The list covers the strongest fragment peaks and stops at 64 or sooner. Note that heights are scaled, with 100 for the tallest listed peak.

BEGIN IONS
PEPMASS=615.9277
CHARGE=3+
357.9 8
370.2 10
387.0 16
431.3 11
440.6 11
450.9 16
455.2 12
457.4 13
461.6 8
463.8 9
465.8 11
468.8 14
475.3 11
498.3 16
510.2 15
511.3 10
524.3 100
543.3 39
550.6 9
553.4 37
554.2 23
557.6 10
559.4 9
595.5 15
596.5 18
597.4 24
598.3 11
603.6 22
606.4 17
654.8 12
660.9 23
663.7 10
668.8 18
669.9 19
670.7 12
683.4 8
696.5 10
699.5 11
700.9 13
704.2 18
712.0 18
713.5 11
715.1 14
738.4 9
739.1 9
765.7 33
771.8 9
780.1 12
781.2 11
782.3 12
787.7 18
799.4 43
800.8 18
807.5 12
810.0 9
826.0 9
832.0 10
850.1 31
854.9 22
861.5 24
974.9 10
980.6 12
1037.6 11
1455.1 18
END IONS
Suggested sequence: QGLANDAEWS(+79.97)GEDFVK
How sure: 90%
Mods: phosphorylation on S10
Calculated monoisotopic mass: 1844.7618 Da
Precursor mass error: -0.3 ppm
Matched intensity: 30%
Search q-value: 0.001
Measured neutral mass: 1844.761 Da
Stretches of unproven order: Q1-A4, N5-E8, S10-E12, D13-F14
Assignments:
370.2 → b4
431.3 → y7++
475.3 → y8-H3PO4++
524.3 → y8++
596.5 → b11-H2O++
660.9 → b12-H2O++
669.9 → b12++
739.1 → y12++
799.4 → b8
800.8 → b14++
850.1 → b15++
861.5 → y7

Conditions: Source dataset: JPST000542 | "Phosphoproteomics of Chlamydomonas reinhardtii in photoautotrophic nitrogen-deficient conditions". The study asks which phosphorylation events depend on the kinase TAR1 in Chlamydomonas reinhardtii under photoautotrophic nitrogen-deficient conditions with air containing 5% CO2. Wild type, the tar1-1 mutant and a third line (C1, probably a complemented line) were sampled at 0, 0.5 and 6 h, with four replicates each, for phosphoproteomics. The sample: organism: Chlamydomonas reinhardtii; material: cells; medium: photoautotrophic, nitrogen-deficient, air with 5% CO2. The enzyme used for digestion was trypsin. Spectra from LTQ Orbitrap. Low-resolution MS/MS; allow 0.5 m/z on fragment masses.